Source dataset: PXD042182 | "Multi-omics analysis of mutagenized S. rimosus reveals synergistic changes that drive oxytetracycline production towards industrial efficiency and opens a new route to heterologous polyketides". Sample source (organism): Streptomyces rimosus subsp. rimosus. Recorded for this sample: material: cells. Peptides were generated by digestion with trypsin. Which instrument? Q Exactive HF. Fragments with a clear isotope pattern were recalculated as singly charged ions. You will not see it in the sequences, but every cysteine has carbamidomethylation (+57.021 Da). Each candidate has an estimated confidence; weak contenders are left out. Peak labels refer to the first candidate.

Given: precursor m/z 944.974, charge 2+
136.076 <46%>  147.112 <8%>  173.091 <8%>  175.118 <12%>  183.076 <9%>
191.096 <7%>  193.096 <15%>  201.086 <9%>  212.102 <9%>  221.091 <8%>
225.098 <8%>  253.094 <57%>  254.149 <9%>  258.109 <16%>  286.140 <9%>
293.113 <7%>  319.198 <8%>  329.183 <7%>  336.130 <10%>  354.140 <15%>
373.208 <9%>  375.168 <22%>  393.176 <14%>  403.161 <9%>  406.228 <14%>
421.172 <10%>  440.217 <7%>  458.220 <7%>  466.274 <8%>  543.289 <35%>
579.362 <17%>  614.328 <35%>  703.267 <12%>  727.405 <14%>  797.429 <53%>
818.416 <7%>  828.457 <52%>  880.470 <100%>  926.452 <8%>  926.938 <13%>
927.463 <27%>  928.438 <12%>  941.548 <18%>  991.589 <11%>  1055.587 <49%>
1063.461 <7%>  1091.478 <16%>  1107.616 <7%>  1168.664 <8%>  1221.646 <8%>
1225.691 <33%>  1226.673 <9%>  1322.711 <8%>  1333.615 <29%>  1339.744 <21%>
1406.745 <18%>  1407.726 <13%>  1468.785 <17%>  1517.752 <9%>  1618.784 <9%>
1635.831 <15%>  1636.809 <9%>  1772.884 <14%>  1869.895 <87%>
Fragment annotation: 147.11 is y(1), 319.20 is y(3), 406.23 is y(4), 543.29 is y(5), 614.33 is y(6), 727.41 is y(7), 828.46 is y(8), 941.55 is y(9), 1055.59 is y(10), 1168.66 is y(11), 1225.69 is y(12), 1339.74 is y(13), 1468.79 is y(14), 880.47 is y(17)++, 201.09 is b(2), 258.11 is b(3), 421.17 is b(4), 1322.71 is y(13)-NH3, 183.08 is b(2)-H2O, 403.16 is b(4)-H2O, 703.27 is b(7)-H2O, 173.09 is a(2), 393.18 is a(4), 193.10 is int(GY-CO), 221.09 is int(GY), 225.10 is int(HS), 293.11 is int(YE), 329.18 is int(NIT), 136.08 is Imm-Y
Peptide: EAGYENGLNITLAHSTAK 99%
Calculated mass: 1887.9327 Da
Share of listed intensity explained: 51%
Bond coverage: 16 of 17
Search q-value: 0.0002
Organism: Streptomyces rimosus
Observed mass: 1887.933 Da
Stretches of unproven order: T16-A17